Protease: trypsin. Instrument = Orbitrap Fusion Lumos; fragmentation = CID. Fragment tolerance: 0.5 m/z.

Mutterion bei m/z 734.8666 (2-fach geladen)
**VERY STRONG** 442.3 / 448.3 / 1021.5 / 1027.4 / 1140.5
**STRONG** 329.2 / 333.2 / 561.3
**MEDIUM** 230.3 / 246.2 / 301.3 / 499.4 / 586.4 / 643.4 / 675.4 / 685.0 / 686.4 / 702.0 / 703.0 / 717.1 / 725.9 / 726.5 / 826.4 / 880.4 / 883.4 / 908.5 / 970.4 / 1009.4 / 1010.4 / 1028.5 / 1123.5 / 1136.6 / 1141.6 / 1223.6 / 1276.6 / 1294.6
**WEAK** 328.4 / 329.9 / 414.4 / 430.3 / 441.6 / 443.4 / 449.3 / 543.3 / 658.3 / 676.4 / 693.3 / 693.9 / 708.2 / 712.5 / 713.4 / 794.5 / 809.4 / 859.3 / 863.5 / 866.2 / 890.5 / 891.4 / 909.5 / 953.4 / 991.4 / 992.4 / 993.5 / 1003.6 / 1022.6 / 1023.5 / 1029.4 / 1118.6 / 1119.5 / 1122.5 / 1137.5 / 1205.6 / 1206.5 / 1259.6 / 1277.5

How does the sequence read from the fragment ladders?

Taking the precursor at m/z 734.8666 with its charge of 2+, we get a neutral mass of 1467.719 Da.

y ions, from the C-terminus, starting at water plus a proton (19.018):
y2 246.2: +227.2 = possibly A + R, or L/I + N, or Q + V (order not shown)
y3 333.2: +87.0 = S
y4 448.3: +115.1 = D
y5 561.3: +113.0 = L/I
y6 675.4: +114.1 = N
y(n) 826.4: +151.0 = a stretch that the mass alone does not identify
y(n) 883.4: +57.0 = G
y(n) 970.4: +87.0 = S
y(n) 1027.4: +57.0 = G
y(n) 1140.5: +113.1 = L/I
Mass difference, last y ion to MH+: 328.2 = V with the terminal +229.16

The b ions, taken from the N-terminus, build up from a proton (1.007):
b1 329.2: +328.2 = V with the terminal +229.16
b2 442.3: +113.1 = L/I
b3 499.4: +57.1 = G
b4 586.4: +87.0 = S
b5 643.4: +57.0 = G
b(n) 794.5: +151.1 = a stretch that the mass alone does not identify
b(n) 908.5: +114.0 = N
b(n) 1021.5: +113.0 = L/I
b(n) 1136.6: +115.1 = D
b(n) 1223.6: +87.0 = S
b(n) 1294.6: +71.0 = A
What is left from the last b ion to MH+ less water: 156.1 = R

Partial sequence: (tmt)-VLGSG(151.1 Da)NLDSAR. I and L are not distinguished.

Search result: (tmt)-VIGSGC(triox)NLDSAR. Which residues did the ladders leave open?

151.1 = C(triox) (calculated 150.994)
Calculated mass 1467.719 Da; observed 1467.719 Da.

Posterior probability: 90%
Annotation:
246.2,y2
301.3,a1
329.2,b1
333.2,y3
414.4,a2
430.3,y4-H2O
442.3,b2
443.4,b2 isotope
448.3,y4
449.3,y4 isotope
499.4,b3
543.3,y5-H2O
561.3,y5
586.4,b4
643.4,b5
675.4,y6
676.4,y6 isotope
725.9,precursor-H2O^2
794.5,b6
826.4,y7
880.4,a7
883.4,y8
890.5,b7-H2O
908.5,b7
909.5,b7 isotope
970.4,y9
1003.6,b8-H2O
1009.4,y10-H2O
1021.5,b8
1022.6,b8 isotope
1027.4,y10
1028.5,y10 isotope
1118.6,b9-H2O
1119.5,b9-NH3
1122.5,y11-H2O
1123.5,y11-NH3
1136.6,b9
1137.5,b9 isotope
1140.5,y11
1141.6,y11 isotope
1205.6,b10-H2O
1223.6,b10
1276.6,b11-H2O
1277.5,b11-H2O isotope
1294.6,b11